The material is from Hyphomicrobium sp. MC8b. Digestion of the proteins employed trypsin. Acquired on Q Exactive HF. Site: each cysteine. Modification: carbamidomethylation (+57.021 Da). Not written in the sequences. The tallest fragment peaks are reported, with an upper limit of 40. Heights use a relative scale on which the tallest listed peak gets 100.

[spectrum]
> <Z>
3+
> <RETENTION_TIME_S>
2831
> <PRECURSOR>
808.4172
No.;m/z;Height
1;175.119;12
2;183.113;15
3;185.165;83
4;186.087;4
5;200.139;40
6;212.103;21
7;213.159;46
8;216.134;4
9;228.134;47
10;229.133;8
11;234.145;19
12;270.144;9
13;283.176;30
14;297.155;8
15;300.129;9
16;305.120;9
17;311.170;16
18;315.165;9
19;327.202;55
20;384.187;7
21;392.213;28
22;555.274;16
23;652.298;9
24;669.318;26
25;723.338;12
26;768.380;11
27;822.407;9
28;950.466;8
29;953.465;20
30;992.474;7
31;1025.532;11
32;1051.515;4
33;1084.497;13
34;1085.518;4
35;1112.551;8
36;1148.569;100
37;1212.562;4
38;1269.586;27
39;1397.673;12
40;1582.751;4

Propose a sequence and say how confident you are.
- VINISSINGQKGQMGQVNYSASK, probability 99%

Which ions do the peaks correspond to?
- a(2), 185.165
- int. GQ, 186.087
- int. IN-CO, 200.139
- b(2), 213.159
- y(2)-H2O, 216.134
- int. IN, 228.134
- y(2), 234.145
- int. NIS-H2O, 297.155
- int. NGQ, 300.129
- int. NIS, 315.165
- b(3), 327.202
- y(4), 392.213
- y(5), 555.274
- y(6)-NH3, 652.298
- y(6), 669.318
- y(7), 768.380
- y(9), 953.465
- y(19)^2+, 992.474
- b(20)-NH3^2+, 1051.515
- y(10), 1084.497
- y(11), 1212.562
- y(12), 1269.586
- y(13), 1397.673
- y(15), 1582.751

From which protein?
3-oxoacyl-[acyl-carrier-protein] reductase /acetoacetyl-CoA reductase (SAMN04488557_2761, A0A1I7NQ42, Hyphomicrobium facile), residues 129 to 151 (other genes whose proteins hold it: 1).

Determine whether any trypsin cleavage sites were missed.
1; cleavage was missed after K11.

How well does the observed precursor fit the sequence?
The theoretical m/z is 808.4164, which gives an error of +1.0 ppm.